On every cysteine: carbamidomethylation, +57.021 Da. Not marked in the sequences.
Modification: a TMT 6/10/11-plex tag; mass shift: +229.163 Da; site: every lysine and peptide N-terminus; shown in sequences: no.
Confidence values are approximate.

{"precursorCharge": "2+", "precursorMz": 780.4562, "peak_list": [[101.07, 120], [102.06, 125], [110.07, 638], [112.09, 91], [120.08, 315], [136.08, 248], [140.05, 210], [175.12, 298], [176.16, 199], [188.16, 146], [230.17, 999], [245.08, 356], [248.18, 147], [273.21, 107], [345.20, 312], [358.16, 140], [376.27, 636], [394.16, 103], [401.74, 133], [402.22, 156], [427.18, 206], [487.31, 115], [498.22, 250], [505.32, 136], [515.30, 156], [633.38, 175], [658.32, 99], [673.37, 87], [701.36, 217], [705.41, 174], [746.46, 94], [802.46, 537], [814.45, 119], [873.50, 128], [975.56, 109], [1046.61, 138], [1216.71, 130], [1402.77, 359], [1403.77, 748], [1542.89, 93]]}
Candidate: DGIGEILQEK 99%
Mods: only the fixed ones | Mass error: +0.4 ppm | Matched intensity: 36% | Backbone bonds with an ion: 8 of 9 | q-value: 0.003 | Source protein: Choline/carnitine acyltransferase domain-containing protein (NEMVEDRAFT_v1g416, A7T6K7) | Position in protein: 24-33
Peak labels: 101.07 (Q immonium), 102.06 (E immonium), 230.17 (whole tag), 345.20 (b1), 376.27 (y1), 402.22 (b2), 487.31 (a3), 505.32 (y2), 515.30 (b3), 633.38 (y3), 673.37 (a5), 701.36 (b5), 746.46 (y4), 814.45 (b6)

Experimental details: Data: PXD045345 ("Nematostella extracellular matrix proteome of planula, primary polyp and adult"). The sample originates from Nematostella vectensis. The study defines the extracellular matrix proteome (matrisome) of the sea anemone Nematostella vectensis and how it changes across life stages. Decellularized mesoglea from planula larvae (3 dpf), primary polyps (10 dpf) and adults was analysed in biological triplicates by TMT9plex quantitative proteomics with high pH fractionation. Sample details: material: decellularized mesoglea (extracellular matrix). Protein cleavage by trypsin. Run on Q Exactive.